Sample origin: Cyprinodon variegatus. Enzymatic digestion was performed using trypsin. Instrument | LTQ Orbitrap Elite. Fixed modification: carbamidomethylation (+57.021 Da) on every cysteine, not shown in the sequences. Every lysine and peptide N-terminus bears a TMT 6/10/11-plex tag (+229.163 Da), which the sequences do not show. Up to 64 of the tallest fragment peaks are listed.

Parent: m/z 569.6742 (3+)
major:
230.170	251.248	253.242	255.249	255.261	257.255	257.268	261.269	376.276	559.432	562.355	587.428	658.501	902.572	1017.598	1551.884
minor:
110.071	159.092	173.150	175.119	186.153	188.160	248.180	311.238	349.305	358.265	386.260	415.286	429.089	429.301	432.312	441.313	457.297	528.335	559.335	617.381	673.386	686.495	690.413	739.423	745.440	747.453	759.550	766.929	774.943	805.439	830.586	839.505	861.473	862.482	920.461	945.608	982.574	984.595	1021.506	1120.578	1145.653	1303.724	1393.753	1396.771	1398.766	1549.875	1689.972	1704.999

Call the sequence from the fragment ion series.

A precursor at m/z 569.6742 with charge 3+ means a neutral mass of 1706.001 Da.

y ladder, read from the C-terminal end, beginning with water plus a proton (19.018):
y1 376.276: +357.258 = K(+229.16)
y2 562.355: +186.079 = W
y3 690.413: +128.058 = Q
y4 805.439: +115.026 = D
y5 920.461: +115.022 = D
y6 1021.506: +101.045 = T
y7 1120.578: +99.072 = V
Interval from the last y ion to the full peptide (MH+): 586.43 = K(+229.16) with the terminal +229.16

b ladder, read from the N-terminal end, beginning with a proton (1.007):
b1 587.428: +586.421 = K(+229.16) with the terminal +229.16
b2 686.495: +99.067 = V
b4 902.572: +216.077 = a gap consistent with D + T, or E + S
b5 1017.598: +115.026 = D
b6 1145.653: +128.055 = Q
Taking water and the last b ion from MH+ leaves 543.34 = a gap consistent with K(+229.16) + W

Calculated mass 1705.997 Da; matched peptide KVTDDQWK.

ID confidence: very strong
Fragment ions:
m/z 1017.598: b5
m/z 230.170: intact tag
m/z 902.572: b4
m/z 376.276: y1
m/z 559.432: a1
m/z 562.355: y2
m/z 658.501: a2
m/z 587.428: b1
m/z 1145.653: b6
m/z 159.092: imm(W)
m/z 690.413: y3
m/z 673.386: y3-NH3
m/z 358.265: y1-H2O
m/z 805.439: y4
m/z 759.550: a3
m/z 686.495: b2
m/z 1021.506: y6
m/z 920.461: y5
m/z 1120.578: y7